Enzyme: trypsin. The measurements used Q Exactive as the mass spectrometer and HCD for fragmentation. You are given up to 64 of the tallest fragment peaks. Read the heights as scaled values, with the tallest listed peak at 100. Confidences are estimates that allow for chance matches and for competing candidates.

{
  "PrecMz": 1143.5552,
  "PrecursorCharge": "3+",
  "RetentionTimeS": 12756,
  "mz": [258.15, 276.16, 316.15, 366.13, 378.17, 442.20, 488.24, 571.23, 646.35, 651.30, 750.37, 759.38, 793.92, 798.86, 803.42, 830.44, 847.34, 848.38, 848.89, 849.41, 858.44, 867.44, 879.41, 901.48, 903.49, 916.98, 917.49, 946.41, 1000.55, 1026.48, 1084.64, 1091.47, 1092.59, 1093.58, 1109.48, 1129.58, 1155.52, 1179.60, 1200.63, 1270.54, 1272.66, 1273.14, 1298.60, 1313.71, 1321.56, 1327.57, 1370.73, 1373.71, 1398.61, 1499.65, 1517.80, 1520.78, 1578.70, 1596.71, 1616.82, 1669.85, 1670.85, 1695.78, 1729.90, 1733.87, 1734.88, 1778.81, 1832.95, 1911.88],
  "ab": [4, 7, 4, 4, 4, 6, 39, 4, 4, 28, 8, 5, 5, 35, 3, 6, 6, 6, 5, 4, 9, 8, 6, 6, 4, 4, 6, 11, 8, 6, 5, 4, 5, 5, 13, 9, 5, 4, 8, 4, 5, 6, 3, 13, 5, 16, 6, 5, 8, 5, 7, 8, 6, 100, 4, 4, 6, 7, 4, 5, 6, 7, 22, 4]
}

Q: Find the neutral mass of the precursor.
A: 3427.644 Da, the result of (m/z minus 1.00728) times 3.

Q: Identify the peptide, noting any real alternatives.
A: LKEAGPSFAVEALGFSEVPTAGDEFEVYPDEK [high]

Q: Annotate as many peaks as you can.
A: y2-H2O at 258.15, y2 at 276.16, internal SEV at 316.15, y4 at 488.24, internal PTAGDE at 571.23, y5 at 651.30, y6 at 750.37, b16-H2O^2 at 793.92, y14^2 at 798.86, b8 at 830.44, y15^2 at 848.38, b17-H2O^2 at 858.44, b17^2 at 867.44, y7 at 879.41, b9 at 901.48, b18^2 at 916.98, b18^2+i at 917.49, b10 at 1000.55, y8 at 1026.48, b11 at 1129.58, y9 at 1155.52, b12 at 1200.63, y10 at 1270.54, b13 at 1313.71, y11 at 1327.57, b14 at 1370.73, y12 at 1398.61, y13 at 1499.65, b15 at 1517.80, y14-H2O at 1578.70, y14 at 1596.71, y15 at 1695.78, b17 at 1733.87, b17+i at 1734.88, b18 at 1832.95

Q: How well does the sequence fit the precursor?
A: Using the theoretical m/z of 1143.5522, one obtains an error of +2.6 ppm.